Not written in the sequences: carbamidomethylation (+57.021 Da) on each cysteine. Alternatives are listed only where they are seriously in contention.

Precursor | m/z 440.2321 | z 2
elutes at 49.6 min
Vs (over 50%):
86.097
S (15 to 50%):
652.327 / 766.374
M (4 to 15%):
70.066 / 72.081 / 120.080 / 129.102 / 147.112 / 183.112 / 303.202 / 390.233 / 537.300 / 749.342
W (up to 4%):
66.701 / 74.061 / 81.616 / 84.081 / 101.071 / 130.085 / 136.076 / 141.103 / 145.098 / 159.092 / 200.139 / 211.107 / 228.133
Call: LNDFSGVK [99%]
Molecular formula: C39H62N10O13 | Calculated mass: 878.4498 Da | Error: -0.2 ppm | Explained intensity: 87% | Measured neutral mass: 878.450 Da | Order taken from the database: G6-V7
Assigned peaks:
m/z 72.081: imm. V
m/z 84.081: imm. K-NH3
m/z 86.097: imm. L/I
m/z 120.080: imm. F
m/z 129.102: y1-H2O
m/z 130.085: y1-NH3
m/z 147.112: y1
m/z 200.139: a2
m/z 211.107: b2-NH3
m/z 228.133: b2
m/z 303.202: y3
m/z 390.233: y4
m/z 537.300: y5
m/z 652.327: y6
m/z 749.342: y7-NH3
m/z 766.374: y7

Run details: Protease: trypsin. Instrument of acquisition: Q Exactive Plus.